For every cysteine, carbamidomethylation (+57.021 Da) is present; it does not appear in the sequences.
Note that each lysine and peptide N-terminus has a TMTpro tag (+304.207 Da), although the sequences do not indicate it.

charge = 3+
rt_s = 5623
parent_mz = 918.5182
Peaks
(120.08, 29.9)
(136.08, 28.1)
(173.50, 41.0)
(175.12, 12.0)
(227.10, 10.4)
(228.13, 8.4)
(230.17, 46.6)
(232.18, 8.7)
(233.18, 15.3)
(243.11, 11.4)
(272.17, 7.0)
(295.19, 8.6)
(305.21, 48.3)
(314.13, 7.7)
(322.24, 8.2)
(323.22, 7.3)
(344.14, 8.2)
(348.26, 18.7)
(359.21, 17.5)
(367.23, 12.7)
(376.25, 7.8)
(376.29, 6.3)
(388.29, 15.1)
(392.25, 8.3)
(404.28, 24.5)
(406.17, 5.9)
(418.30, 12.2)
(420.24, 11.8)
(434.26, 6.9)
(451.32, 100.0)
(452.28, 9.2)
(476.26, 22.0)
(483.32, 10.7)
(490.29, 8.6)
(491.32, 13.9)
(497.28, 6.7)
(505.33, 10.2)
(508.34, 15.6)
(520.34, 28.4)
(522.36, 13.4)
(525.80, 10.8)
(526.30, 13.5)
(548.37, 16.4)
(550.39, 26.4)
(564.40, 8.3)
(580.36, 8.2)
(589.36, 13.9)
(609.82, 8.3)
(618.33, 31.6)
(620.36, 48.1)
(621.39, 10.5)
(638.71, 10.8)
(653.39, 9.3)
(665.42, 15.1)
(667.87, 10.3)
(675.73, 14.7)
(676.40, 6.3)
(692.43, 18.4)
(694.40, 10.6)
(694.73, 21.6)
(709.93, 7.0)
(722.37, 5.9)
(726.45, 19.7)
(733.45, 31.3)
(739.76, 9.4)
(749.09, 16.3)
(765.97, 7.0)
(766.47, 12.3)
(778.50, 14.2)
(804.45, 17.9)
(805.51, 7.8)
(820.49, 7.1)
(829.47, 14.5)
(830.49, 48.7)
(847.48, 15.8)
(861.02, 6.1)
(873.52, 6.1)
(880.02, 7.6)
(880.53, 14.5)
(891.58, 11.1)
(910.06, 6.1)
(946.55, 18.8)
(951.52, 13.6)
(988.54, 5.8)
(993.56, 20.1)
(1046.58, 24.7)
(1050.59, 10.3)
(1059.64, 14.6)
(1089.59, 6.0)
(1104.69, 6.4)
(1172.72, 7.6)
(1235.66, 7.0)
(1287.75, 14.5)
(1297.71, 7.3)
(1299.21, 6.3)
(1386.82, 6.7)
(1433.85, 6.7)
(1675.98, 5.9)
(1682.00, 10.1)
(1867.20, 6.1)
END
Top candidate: SLDPLYNQVLLFPESPQGK - 99%
Modifications: only the fixed ones
Elemental formula: C115[13C]14H203N25[15N]4O36
Theoretical neutral mass: 2752.5297 Da
Precursor error: +1.1 ppm
Explained intensity: 32%
Residues the ladder does not order: P4-L5, N7-Q8, V9-F12, P13-E14, P16-Q17
Ion assignments:
  451.32 y1+
  508.34 y2+
  733.45 y4+
  367.23 y4++
  820.49 y5+
  1046.58 y7+
  392.25 b1+
  505.33 b2+
  620.36 b3+
  830.49 b5+
  993.56 b6+
  1235.66 b8+
  491.32 y2-NH3+
  1089.59 b7-H2O+
  314.13 internal PES
  406.17 internal YNQ
  120.08 imm. F
  136.08 imm. Y
  305.21 intact tag

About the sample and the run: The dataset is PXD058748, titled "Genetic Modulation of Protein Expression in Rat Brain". The analysed material came from Rattus norvegicus. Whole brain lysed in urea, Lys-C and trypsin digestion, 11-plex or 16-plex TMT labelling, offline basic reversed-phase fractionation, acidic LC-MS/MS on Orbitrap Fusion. Sample conditions: material: whole brain. The protease here was trypsin. Mass spectrometer Orbitrap Fusion, fragmentation HCD.